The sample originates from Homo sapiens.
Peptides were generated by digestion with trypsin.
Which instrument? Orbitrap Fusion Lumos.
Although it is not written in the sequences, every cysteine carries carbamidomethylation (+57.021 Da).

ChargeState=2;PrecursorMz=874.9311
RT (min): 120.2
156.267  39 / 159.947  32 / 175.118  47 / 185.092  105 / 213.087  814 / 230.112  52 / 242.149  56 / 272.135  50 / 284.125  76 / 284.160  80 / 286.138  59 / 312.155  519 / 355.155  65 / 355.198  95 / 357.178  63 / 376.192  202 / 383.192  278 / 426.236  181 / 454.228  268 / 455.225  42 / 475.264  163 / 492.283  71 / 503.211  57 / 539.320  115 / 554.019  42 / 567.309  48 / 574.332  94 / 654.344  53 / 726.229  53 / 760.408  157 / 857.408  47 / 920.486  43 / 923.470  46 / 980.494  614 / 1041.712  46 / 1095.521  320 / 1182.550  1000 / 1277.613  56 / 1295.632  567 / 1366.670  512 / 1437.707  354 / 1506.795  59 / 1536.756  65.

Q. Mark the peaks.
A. 175.118 -> y1; 376.192 -> y3; 475.264 -> y4; 574.332 -> y5; 760.408 -> y6; 923.470 -> y7; 980.494 -> y8; 1095.521 -> y9; 1182.550 -> y10; 1295.632 -> y11; 1366.670 -> y12; 1437.707 -> y13; 213.087 -> b2; 312.155 -> b3; 383.192 -> b4; 454.228 -> b5; 567.309 -> b6; 654.344 -> b7; 272.135 -> y2-NH3; 1277.613 -> y11-H2O; 185.092 -> a2; 284.160 -> a3; 355.198 -> a4; 426.236 -> a5; 539.320 -> a6; 242.149 -> int. VAA; 286.138 -> int. DVA; 357.178 -> int. DVAA

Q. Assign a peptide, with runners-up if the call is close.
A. PDVAALSDGYWVVSNR (confident, 99%)

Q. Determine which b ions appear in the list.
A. b2, b3, b4, b5, b6 and b7.

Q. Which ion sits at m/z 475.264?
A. At m/z 475.264 the ion is y4, which denotes the last 4 residues (VSNR), charge 1+.

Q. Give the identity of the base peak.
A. m/z 1182.550 corresponds to y10, i.e. the last 10 residues (SDGYWVVSNR), charge 1+.